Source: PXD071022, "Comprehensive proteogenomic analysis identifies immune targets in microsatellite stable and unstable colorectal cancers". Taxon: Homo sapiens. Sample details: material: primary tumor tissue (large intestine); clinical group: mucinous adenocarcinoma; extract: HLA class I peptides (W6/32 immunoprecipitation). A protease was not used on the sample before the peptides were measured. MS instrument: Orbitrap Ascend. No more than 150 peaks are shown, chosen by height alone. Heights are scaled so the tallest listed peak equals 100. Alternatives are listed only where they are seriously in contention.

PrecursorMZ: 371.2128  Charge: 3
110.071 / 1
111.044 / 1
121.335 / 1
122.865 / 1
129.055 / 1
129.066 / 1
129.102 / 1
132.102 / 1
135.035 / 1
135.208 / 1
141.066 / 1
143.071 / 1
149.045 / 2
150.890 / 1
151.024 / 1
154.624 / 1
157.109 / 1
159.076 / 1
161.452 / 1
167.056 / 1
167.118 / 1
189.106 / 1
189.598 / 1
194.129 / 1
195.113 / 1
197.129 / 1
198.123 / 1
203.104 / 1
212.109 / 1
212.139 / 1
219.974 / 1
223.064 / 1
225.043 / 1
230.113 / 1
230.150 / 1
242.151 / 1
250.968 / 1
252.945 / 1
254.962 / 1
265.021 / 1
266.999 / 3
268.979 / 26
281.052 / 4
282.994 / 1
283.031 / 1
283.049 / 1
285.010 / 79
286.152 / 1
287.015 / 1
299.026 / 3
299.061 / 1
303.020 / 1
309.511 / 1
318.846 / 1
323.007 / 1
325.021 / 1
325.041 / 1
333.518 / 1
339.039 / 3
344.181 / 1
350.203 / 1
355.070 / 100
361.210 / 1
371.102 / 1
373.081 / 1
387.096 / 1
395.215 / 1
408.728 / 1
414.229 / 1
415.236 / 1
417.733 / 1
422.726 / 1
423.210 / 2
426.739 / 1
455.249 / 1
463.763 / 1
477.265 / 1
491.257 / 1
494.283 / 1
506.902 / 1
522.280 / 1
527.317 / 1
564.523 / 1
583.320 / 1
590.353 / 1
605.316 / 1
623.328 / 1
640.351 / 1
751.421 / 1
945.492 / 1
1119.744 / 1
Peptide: REHVTKTQI
Certainty: 60%
Competing matches: something else [40%]
Observed mass: 1110.617 Da
Peaks accounted for: 110.071 is imm H, 132.102 is y1, 203.104 is b3-18^2+, 212.109 is b3^2+, 242.151 is y2-18, 286.152 is b2, 344.181 is y3-17, 361.210 is y3, 395.215 is a3, 417.733 is b7-18^2+, 423.210 is b3, 426.739 is b7^2+, 494.283 is a4, 522.280 is b4, 590.353 is y5, 605.316 is b5-18, 623.328 is b5, 751.421 is b6